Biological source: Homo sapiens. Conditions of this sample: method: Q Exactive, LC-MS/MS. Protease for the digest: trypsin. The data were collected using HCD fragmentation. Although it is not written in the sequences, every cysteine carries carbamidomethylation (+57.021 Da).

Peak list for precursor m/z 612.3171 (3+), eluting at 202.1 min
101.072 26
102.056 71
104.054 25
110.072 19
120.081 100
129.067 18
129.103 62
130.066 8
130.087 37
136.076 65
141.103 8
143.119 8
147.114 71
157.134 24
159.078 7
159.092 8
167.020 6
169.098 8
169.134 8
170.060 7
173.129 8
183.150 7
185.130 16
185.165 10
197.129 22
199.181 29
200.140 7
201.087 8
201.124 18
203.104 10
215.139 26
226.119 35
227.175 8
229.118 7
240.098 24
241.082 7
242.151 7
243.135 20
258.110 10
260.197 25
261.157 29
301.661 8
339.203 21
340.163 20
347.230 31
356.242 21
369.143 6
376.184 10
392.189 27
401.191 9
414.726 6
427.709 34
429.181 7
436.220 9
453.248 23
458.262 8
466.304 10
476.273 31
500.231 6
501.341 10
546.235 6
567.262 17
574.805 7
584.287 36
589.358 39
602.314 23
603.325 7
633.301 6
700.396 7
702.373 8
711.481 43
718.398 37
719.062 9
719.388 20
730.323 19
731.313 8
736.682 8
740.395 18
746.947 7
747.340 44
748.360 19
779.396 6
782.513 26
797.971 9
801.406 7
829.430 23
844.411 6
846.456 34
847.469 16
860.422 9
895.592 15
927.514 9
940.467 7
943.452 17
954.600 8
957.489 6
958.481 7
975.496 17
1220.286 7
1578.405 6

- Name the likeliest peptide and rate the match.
  NPQIMYLEQELESLK, probability 0.99

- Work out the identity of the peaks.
  147.114 is y1; 260.197 is y2; 347.230 is y3; 476.273 is y4; 589.358 is y5; 718.398 is y6; 846.456 is y7; 975.496 is y8; 340.163 is b3; 453.248 is b4; 584.287 is b5; 747.340 is b6; 860.422 is b7; 129.103 is y1-H2O; 130.087 is y1-NH3; 458.262 is y4-H2O; 700.396 is y6-H2O; 829.430 is y7-NH3; 414.726 is y7-H2O^2; 957.489 is y8-H2O; 958.481 is y8-NH3; 436.220 is b4-NH3; 567.262 is b5-NH3; 730.323 is b6-NH3; 339.203 is int. PQI; 101.072 is immonium Q; 102.056 is immonium E; 104.054 is immonium M; 136.076 is immonium Y